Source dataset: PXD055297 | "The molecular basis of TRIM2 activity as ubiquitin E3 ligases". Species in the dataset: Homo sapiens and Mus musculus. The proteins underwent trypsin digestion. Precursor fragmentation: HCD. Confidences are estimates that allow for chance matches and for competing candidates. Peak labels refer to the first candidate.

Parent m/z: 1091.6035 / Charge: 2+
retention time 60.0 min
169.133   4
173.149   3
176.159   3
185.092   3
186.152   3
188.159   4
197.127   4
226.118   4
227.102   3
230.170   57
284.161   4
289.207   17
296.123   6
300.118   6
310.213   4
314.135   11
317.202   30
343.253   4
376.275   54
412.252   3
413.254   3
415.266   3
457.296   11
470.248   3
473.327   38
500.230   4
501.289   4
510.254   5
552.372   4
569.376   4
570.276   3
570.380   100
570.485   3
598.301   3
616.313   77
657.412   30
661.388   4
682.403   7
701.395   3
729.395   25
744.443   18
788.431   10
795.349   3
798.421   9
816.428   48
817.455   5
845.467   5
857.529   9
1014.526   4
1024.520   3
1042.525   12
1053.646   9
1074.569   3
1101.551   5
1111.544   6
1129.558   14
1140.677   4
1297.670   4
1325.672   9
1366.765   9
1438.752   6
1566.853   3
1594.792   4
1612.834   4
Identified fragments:
mz,ion
570.380,y3
616.313,b4
230.170,whole tag
376.275,y1
816.428,b6
473.327,y2
317.202,b1
657.412,y4
729.395,b5
744.443,y5
289.207,a1
1129.558,b9
1042.525,b8
314.135,internal SPE
788.431,a6
857.529,y6
1325.672,b11
798.421,b6-H2O
1366.765,y11
1053.646,y8
1111.544,b9-H2O
1438.752,b12
296.123,internal SPE-H2O
300.118,internal PSD
510.254,internal PESPV
197.127,internal PV
1140.677,y9
1594.792,b14-H2O
169.133,internal PV-CO
1014.526,a8
284.161,internal SPV
501.289,b3
1612.834,b14
500.230,internal PSDLS
552.372,y3-H2O
310.213,internal PVL
598.301,b4-H2O
185.092,internal PS
227.102,internal PE
1024.520,b8-H2O
Candidate: [+229.1629]-SPSDLSPESPVLSSPPK[+229.1629] (0.99)
Mods: a TMT 6/10/11-plex tag on the N-terminus and a TMT 6/10/11-plex tag on K17
Molecular formula: C91[13C]8H162N20[15N]2O32
Precursor error: -0.5 ppm
Explained intensity: 88%
Cleavages seen: 13 of 16
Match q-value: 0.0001
Precursor neutral mass: 2181.192 Da